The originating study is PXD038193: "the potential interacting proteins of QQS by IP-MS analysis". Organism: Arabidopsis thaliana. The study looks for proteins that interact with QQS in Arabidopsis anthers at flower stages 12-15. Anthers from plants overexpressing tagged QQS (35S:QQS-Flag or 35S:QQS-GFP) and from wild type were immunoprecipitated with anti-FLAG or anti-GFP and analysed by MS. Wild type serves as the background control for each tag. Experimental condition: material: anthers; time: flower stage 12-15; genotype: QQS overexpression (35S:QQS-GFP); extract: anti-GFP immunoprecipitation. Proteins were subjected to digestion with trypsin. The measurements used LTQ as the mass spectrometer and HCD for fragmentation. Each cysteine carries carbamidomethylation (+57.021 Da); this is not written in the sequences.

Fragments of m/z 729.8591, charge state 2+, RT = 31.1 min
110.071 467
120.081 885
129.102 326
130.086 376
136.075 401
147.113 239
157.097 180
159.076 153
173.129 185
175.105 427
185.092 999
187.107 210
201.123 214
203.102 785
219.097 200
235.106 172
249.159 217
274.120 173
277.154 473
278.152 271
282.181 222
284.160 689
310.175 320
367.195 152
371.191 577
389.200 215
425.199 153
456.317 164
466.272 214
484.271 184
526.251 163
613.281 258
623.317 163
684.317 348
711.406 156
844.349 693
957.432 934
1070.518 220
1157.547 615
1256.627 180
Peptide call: TTVSIICASTDYK 0.99
Modified residues: only the fixed ones | Elemental formula: C62H103N15O23S | Bonds covered: 11 of 12 | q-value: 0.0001 | Order not shown by the fragments: none
Labelled peaks: y1-H2O (129.10); y1-NH3 (130.09); immonium Y (136.08); y1 (147.11); int(AS) (159.08); int(TV-CO) (173.13); a2 (175.11); b2-H2O (185.09); int(VS) (187.11); int(TV) (201.12); b2 (203.10); int(IC) (274.12); b3-H2O (284.16); y2 (310.18); b4-H2O (371.19); b4 (389.20); y3 (425.20); b5-H2O (484.27); y4 (526.25); y5 (613.28); y6 (684.32); y7 (844.35); y8 (957.43); y9 (1070.52); y10 (1157.55); y11 (1256.63)